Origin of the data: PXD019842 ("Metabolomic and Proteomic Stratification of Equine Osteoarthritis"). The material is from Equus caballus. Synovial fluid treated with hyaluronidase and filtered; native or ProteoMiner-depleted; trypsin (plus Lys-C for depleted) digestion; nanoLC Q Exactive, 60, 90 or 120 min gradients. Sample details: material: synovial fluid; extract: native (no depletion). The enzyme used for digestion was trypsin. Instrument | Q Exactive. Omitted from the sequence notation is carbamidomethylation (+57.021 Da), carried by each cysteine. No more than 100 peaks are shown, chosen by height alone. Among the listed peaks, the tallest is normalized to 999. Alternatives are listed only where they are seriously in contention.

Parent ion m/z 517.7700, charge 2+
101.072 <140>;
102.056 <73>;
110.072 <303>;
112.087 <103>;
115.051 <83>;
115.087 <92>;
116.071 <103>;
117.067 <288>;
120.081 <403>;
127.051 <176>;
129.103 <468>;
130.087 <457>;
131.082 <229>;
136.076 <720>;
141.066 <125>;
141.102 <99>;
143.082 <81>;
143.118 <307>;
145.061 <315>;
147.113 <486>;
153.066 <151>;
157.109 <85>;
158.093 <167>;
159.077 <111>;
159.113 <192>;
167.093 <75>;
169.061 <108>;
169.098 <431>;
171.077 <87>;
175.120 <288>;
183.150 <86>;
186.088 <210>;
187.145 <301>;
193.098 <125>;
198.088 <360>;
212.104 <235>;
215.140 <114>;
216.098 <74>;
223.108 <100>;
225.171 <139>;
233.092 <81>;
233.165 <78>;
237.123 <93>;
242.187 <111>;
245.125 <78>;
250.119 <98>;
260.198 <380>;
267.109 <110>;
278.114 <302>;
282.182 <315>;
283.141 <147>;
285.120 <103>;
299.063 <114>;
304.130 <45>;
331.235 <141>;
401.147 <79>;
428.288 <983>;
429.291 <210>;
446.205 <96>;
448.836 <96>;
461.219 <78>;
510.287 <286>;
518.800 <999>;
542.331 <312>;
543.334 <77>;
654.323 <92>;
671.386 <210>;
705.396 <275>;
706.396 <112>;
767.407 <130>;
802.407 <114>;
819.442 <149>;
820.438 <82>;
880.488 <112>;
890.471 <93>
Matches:
1. GSANYNPALK (prob. 0.99)
Modifications: none | Formula: C45H71N13O15 | Calculated mass: 1033.5193 Da | Share of listed intensity explained: 45% | Bond coverage: 8 of 9 | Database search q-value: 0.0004 | Neutral mass: 1033.525 Da | Peptide ends: one end was not made by the enzyme | Residues the ladder does not order: G1-S2
Fragment assignments:
  117.067 a2
  127.051 b2-H2O
  129.103 y1-H2O
  130.087 y1-NH3
  136.076 Y immonium
  145.061 b2
  147.113 y1
  198.088 b3-H2O
  216.098 b3
  242.187 y2-H2O
  260.198 y2
  282.182 internal PAL
  283.141 internal NPA
  331.235 y3
  428.288 y4
  429.291 y4+i
  446.205 internal YNPA
  542.331 y5
  543.334 y5+i
  705.396 y6
  706.396 y6+i
  802.407 y7-NH3
  819.442 y7
  820.438 y7+i
  890.471 y8